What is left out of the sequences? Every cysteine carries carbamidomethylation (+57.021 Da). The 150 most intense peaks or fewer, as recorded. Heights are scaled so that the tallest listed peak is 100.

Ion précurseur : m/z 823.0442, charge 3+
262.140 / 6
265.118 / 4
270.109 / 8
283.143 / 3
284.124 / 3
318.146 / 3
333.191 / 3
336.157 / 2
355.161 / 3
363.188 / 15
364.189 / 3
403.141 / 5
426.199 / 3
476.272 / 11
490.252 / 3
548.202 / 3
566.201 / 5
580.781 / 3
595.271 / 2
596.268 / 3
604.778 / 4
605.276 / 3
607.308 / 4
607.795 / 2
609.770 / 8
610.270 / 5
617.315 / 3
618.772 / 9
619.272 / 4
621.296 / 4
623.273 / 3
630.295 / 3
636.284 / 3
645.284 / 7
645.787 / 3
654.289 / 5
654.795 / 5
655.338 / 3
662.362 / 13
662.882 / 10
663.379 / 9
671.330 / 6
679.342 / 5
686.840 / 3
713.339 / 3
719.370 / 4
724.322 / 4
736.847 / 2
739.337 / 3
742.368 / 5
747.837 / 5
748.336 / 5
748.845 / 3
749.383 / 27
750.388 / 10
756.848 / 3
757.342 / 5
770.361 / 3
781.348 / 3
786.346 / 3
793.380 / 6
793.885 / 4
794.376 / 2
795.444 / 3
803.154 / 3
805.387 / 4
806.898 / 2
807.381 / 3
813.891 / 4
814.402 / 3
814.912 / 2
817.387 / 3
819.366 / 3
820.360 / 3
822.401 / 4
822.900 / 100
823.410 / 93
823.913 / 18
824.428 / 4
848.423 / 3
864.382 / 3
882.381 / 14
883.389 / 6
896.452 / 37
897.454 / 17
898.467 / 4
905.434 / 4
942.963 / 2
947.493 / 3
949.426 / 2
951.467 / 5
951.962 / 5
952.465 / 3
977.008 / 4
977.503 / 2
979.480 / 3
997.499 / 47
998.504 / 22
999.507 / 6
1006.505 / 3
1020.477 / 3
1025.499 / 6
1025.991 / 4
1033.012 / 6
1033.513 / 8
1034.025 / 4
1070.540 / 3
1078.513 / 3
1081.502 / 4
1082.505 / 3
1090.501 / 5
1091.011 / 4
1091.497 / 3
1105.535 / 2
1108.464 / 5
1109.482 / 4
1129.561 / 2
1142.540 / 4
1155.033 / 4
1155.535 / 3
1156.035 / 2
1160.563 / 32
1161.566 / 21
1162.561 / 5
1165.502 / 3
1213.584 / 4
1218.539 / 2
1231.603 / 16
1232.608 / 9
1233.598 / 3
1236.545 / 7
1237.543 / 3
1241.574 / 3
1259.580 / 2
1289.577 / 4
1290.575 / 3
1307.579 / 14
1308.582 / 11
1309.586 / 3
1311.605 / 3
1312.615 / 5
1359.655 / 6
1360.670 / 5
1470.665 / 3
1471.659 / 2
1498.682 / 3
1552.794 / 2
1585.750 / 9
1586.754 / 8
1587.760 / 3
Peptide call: GTEDYSKTPEGAAYTFSWLTDK
Match probability: 0.99
Mass error: -4.8 ppm | Share of listed intensity explained: 54% | Cleavages seen: 15 of 21 | Source protein: PrkA protein (prkA, Q1D060) | Protein positions: 136-157 | Species: Myxococcus xanthus | Neutral mass: 2466.111 Da
Annotated peaks: 262.140 is y(2); 265.118 is internal YT; 270.109 is b(3)-H2O; 284.124 is internal PEG; 318.146 is internal AYT-H2O; 336.157 is internal AYT; 355.161 is internal PEGA; 363.188 is y(3); 364.189 is y(3) 13C; 403.141 is b(4); 426.199 is internal PEGAA; 476.272 is y(4); 490.252 is y(8)-H2O++; 548.202 is b(5)-H2O; 566.201 is b(5); 580.781 is y(9)++; 607.795 is y(10)-NH3++; 609.770 is b(12)-H2O++; 610.270 is b(12)-H2O++ 13C; 618.772 is b(12)++; 619.272 is b(12)++ 13C; 645.284 is b(13)-H2O++; 645.787 is b(13)-H2O++ 13C; 654.289 is b(13)++; 654.795 is b(13)++ 13C; 671.330 is y(12)-H2O++; 749.383 is y(6); 750.388 is y(6) 13C; 770.361 is y(20)+++; 786.346 is b(15)++; 793.380 is y(14)++; 793.885 is y(14)++ 13C; 864.382 is b(8)-H2O; 882.381 is b(8); 883.389 is b(8) 13C; 896.452 is y(7); 897.454 is y(7) 13C; 951.467 is y(17)++; 951.962 is y(17)++ 13C; 952.465 is y(17)++ 13C2; 979.480 is y(8)-H2O; 997.499 is y(8); 998.504 is y(8) 13C; 999.507 is y(8) 13C2; 1033.012 is y(18)++; 1033.513 is y(18)++ 13C; 1081.502 is y(19)-H2O++; 1090.501 is y(19)++; 1091.011 is y(19)++ 13C; 1142.540 is y(9)-H2O; 1155.033 is y(20)++; 1155.535 is y(20)++ 13C; 1156.035 is y(20)++ 13C2; 1160.563 is y(9); 1161.566 is y(9) 13C; 1162.561 is y(9) 13C2; 1165.502 is b(11); 1213.584 is y(10)-H2O; 1218.539 is b(12)-H2O; 1231.603 is y(10); 1232.608 is y(10) 13C; 1236.545 is b(12); 1237.543 is b(12) 13C; 1289.577 is b(13)-H2O; 1290.575 is b(13)-H2O 13C; 1307.579 is b(13); 1308.582 is b(13) 13C; 1309.586 is b(13) 13C2; 1359.655 is y(12); 1360.670 is y(12) 13C; 1585.750 is y(14); 1586.754 is y(14) 13C; 1587.760 is y(14) 13C2

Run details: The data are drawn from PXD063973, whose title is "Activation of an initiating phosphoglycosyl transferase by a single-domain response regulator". Sample organism: Myxococcus xanthus DK 1622. Recorded for this sample: strain: DK1622 background; material: cells. The protein sample was treated with trypsin for digestion. Recorded with HCD fragmentation (instrument: Orbitrap Exploris 480).